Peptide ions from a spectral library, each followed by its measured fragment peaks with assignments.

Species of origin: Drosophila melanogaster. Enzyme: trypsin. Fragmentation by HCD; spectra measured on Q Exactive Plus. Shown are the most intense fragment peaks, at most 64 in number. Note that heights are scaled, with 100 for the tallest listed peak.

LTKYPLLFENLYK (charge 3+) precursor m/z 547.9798
> 120.081|80 Imm-F
> 129.102|52 y1-H2O
> 130.086|11 y1-NH3
> 136.076|41 Imm-Y
> 147.113|21 y1
> 166.061|16
> 175.119|10
> 183.149|15 int(PL-CO)
> 187.144|12 a2
> 194.056|29
> 199.181|8
> 211.144|14 int(PL)
> 212.067|11
> 215.139|9 b2
> 226.155|8
> 228.134|12 int(NL)
> 230.150|11 int(TK)
> 233.165|10 int(LF-CO)
> 249.123|8 int(FE-CO)
> 254.150|35
> 261.159|8 int(LF)
> 275.151|14
> 277.118|11 int(FE)
> 288.181|21
> 302.178|15 b5++
> 307.140|37
> 310.176|20 y2
> 325.150|11
> 341.218|7
> 344.723|31
> 353.218|8
> 357.177|7 int(ENL)
> 391.161|23 int(FEN)
> 393.213|8 int(TKY)
> 401.265|8
> 420.224|13
> 423.260|11 y3
> 442.275|14
> 502.303|10 int(KYPL)
> 504.245|9 int(LFEN)
> 506.298|21 b4
> 508.288|16
> 529.289|7
> 537.303|27 y4
> 537.790|13
> 542.312|15
> 555.361|13
> 603.351|17 b5
> 655.356|40
> 666.346|39 y5
> 670.388|12
> 698.424|13 b6-H2O
> 699.344|15
> 716.434|43 b6
> 741.425|22
> 768.441|38
> 812.426|11
> 813.415|100 y6
> 829.514|14 b7
> 840.495|17
> 881.522|8
> 911.499|18
> 926.500|45 y7
> 1136.637|20 y9
Probability: 0.99

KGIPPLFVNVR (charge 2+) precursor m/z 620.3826
> 86.097|78 Imm-L/I
> 97.170|13
> 101.072|17
> 102.055|9
> 110.072|21
> 120.081|22 Imm-F
> 128.107|5
> 129.103|45
> 130.087|11
> 136.076|16
> 143.118|7 int(GI-CO)
> 147.113|16
> 157.097|12
> 157.134|5
> 159.092|5
> 169.134|18
> 171.113|5 int(GI)
> 173.129|5
> 175.119|21 y1
> 183.149|11 int(IP-CO)
> 185.092|16
> 185.129|5
> 186.124|5 b2
> 187.144|16
> 197.129|12
> 197.165|5
> 199.181|19
> 200.139|5
> 211.144|7 int(IP)
> 212.103|5
> 213.087|13
> 215.139|10
> 227.175|9
> 258.091|7
> 271.213|6 a3
> 281.197|10 b3-H2O
> 284.197|10
> 286.086|9
> 299.172|5
> 299.208|32 b3
> 369.286|5
> 415.128|11
> 422.756|10 y7++
> 430.242|5
> 471.282|100 y8++
> 501.276|11
> 564.308|5
> 577.314|6
> 611.863|6 precursor-NH3++
> 614.369|13
> 637.308|5
> 642.358|6
> 713.432|18
> 716.358|29
> 750.394|9
> 774.893|6
> 827.394|5
> 844.417|9
> 844.504|21 y7
> 892.501|5
> 941.557|74 y8
> 1014.528|14
> 1053.499|8
> 1111.663|9 y10
Probability: 0.99

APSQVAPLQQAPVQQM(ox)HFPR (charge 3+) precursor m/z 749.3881
> 169.097|19 b2
> 175.119|13 y1
> 182.045|41
> 185.165|65
> 199.071|16
> 213.160|98
> 216.098|22
> 246.043|13
> 249.160|22
> 263.070|29
> 272.172|30 y2
> 277.154|14
> 313.151|19 int(PSQ)
> 320.091|34
> 326.244|31
> 339.202|15 int(PLQ)
> 384.187|28 b4
> 391.128|15
> 412.219|14 int(PSQV)
> 419.240|15 y3
> 443.236|26
> 455.260|19 a5
> 467.262|14 int(PLQQ)
> 483.256|39 b5
> 489.202|13
> 538.298|19 int(PLQQA)
> 554.294|34 b6
> 557.278|19
> 578.291|36 y9++
> 602.813|100
> 629.325|75
> 684.344|72
> 694.336|17
> 740.887|20
> 764.431|17 b8
> 765.376|28
> 792.389|20
> 805.406|16
> 814.936|20 y14-CH4SO++
> 846.935|90 y14++
> 850.453|20 y15-CH4SO++
> 882.455|66 y15++
> 892.490|16 b9
> 905.916|15
> 906.426|31
> 928.441|26
> 931.989|23 y16++
> 959.447|13 y7
> 969.939|18
> 972.450|13
> 979.502|17
> 992.468|36
> 995.461|41
> 1007.476|53
> 1039.534|17 y18++
> 1059.488|27
> 1091.577|42 b11
> 1155.573|83 y9
> 1170.542|32
> 1171.547|51
> 1204.620|56
> 1226.611|20 y10
> 1283.627|21
> 1284.630|42
Probability: 0.99

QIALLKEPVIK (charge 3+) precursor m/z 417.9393
> 87.100|9
> 97.171|6
> 101.071|6 a1
> 102.055|7 Imm-E
> 110.072|8
> 120.081|26
> 129.066|9
> 129.102|100 y1-H2O
> 130.087|26 y1-NH3
> 136.076|15
> 147.113|41 y1
> 157.097|5
> 157.134|13 int(IA-CO)
> 159.092|5
> 169.134|13 int(PV-CO)
> 173.129|16
> 175.119|19
> 185.129|10 int(IA)
> 195.113|5
> 196.145|11
> 197.129|55 int(PV)
> 199.180|8
> 201.124|7
> 214.155|11 a2
> 224.139|5 b2-H2O
> 226.155|5
> 228.663|11 y4++
> 242.186|12 y2-H2O
> 244.166|20
> 260.197|29 y2
> 272.173|7
> 295.176|7 b3-H2O
> 296.160|6 b3-NH3
> 303.214|5
> 310.213|6 int(PVI)
> 340.184|6
> 357.232|12 y6++
> 371.229|5 int(LKE)
> 380.740|9
> 381.249|7
> 389.745|12 b7-H2O++
> 408.260|18 b4-H2O
> 409.244|9 b4-NH3
> 411.936|39 precursor-H2O+++
> 413.774|18 y7++
> 438.272|5 b8-H2O++
> 444.282|6
> 456.318|35 y4
> 470.316|18 y8++
> 473.809|5
> 481.169|7
> 487.806|5 b9-H2O++
> 505.835|27 y9++
> 521.345|9 b5-H2O
> 555.351|7
> 557.367|6
> 567.352|14 y5-H2O
> 580.237|11
> 585.361|15 y5
> 617.895|8
> 632.422|6
> 646.365|8
> 713.456|18 y6
> 826.538|10 y7
Probability: 0.99